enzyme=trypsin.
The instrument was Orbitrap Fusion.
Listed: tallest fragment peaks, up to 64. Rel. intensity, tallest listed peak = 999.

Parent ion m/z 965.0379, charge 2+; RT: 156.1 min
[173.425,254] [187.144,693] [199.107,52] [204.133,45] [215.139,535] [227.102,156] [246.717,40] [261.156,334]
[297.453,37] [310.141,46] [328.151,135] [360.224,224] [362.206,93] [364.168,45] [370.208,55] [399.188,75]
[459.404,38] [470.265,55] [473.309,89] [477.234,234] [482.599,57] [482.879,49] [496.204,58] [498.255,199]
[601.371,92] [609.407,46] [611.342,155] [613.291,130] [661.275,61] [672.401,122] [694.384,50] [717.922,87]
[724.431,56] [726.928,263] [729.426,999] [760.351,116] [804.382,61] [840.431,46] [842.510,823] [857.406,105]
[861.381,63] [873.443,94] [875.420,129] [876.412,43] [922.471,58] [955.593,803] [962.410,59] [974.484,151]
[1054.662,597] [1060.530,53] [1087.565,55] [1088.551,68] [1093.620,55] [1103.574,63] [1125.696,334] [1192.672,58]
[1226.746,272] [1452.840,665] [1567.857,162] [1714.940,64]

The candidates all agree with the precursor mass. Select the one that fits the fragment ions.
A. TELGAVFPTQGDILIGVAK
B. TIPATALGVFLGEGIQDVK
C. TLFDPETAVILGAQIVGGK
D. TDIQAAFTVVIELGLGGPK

Best fit: C
Matches among the b and y ions: 1 for A, 2 for B, 23 for C and 0 for D.

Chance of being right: 0.99
Matched peaks:
- y(8), 729.426
- y(9), 842.510
- y(10), 955.593
- a(2), 187.144
- y(15), 1452.840
- y(11), 1054.662
- b(2), 215.139
- y(3), 261.156
- y(12), 1125.696
- y(13), 1226.746
- y(15)²⁺, 726.928
- b(4), 477.234
- y(4), 360.224
- int PETAV, 498.255
- y(16), 1567.857
- int PE, 227.102
- int PETAVI, 611.342
- b(9), 974.484
- int PET, 328.151
- b(8), 875.420
- y(7), 672.401
- b(8)-H2O, 857.406
- b(3), 362.206
- y(6), 601.371
- y(5), 473.309
- y(15)-H2O²⁺, 717.922
- int PETA, 399.188
- y(17), 1714.940
- b(7), 804.382
- b(10), 1087.565
- int LGAQ, 370.208
- int PE-CO, 199.107
- int PET-H2O, 310.141
- y(2), 204.133